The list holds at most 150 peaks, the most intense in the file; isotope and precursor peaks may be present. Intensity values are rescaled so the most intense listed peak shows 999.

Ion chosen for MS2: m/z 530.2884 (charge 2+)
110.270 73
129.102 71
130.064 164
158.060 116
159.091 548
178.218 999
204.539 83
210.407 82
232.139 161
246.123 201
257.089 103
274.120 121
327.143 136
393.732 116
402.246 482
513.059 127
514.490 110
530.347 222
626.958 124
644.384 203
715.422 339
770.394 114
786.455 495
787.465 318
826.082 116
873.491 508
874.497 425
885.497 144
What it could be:
1. WSAAK(gg)GIGR - secure, 99%
Mods: a diglycine remnant of ubiquitin on K5
Precursor mass error: +0.1 ppm
Matched intensity: 60%
Bonds covered: 6 of 8
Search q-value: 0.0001
Order not shown by the fragments: G6-I7, G8-R9
Peak identities:
159.091,imm(W)
873.491,y8
786.455,y7
402.246,y4
874.497,y8 iso1
715.422,y6
787.465,y7 iso1
644.384,y5
246.123,a2
232.139,y2
327.143,b3-H2O
274.120,b2
393.732,y7^2

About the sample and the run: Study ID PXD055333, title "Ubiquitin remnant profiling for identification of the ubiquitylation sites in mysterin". Sample origin: Homo sapiens. Sample conditions: strain: HEK293T; material: cells; genotype: mysterin RZ finger mutant (H4509A) overexpression; extract: K-ε-GG ubiquitin remnant peptide enrichment. The protease used was trypsin. Fragmentation: HCD; instrument: Orbitrap Fusion Lumos.